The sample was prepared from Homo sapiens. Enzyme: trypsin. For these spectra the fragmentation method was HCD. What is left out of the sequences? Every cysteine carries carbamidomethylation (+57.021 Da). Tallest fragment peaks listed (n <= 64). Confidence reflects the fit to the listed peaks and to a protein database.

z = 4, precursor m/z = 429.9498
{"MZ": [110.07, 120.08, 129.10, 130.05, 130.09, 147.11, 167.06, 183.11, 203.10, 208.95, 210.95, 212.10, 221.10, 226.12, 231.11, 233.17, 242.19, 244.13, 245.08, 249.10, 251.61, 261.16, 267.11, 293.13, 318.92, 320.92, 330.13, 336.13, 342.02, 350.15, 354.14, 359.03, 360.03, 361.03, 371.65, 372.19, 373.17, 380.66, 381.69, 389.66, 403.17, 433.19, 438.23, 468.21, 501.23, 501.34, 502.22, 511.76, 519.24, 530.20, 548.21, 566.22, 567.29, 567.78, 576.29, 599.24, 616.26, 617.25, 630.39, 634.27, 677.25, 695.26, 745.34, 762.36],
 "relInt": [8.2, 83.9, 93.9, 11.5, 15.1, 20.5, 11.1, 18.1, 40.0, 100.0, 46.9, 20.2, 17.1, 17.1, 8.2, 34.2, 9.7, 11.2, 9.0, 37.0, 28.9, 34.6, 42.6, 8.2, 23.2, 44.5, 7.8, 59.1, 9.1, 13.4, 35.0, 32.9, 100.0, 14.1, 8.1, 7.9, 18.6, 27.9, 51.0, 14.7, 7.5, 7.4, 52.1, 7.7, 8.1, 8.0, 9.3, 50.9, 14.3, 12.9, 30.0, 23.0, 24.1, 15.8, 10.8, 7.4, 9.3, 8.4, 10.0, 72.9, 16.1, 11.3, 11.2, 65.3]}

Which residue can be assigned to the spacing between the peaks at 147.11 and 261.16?
The distance between the peaks is 114.05, which fits the residue mass of asparagine (N), 114.04.

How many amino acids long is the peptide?
Its length is 14 residues.

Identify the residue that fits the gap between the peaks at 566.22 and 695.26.
gap=129.04; residue=glutamate (E); residue mass=129.04

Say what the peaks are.
ion	m/z
y1 +K	147.11
y2 +N	261.16
y4 +EQ(+0.98)	519.24
y5 +D	634.27
y6 +K	762.36
y6^2	381.69
y7^2 +I	438.23
y8^2 +F	511.76
y9^2 +E	576.29
b2 +EH	267.11
b3 +S	354.14
b5 +PD	566.22
b6 +E	695.26
y1-18	129.10
y1-17	130.09
y2-17	244.13
y3-18	372.19
y3-17	373.17
y4-18	501.23
y4-17	502.22
y5-18	616.26
y6-17	745.34
b2-18	249.10
b3-18	336.13
b4-18	433.19
b5-18	548.21
b6-18	677.25
internal-IK	242.19
internal-DE	245.08
immonium H	110.07
immonium F	120.08

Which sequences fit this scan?
EHSPDEFIKDEQ(+0.98)NK
Reliability: good
Could also be: EHSPDEFIKDEQN(+0.98)K [speculative]
The fragments leave the site open.

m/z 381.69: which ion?
The peak at m/z 381.69 is assigned to y6^2, which represents the last 6 residues (KDEQNK), charge 2+.

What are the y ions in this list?
y1, y2, y4, y5, y6, y7, y8 and y9.

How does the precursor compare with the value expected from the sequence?
The calculated value is m/z 429.9482, and the resulting error is +3.6 ppm.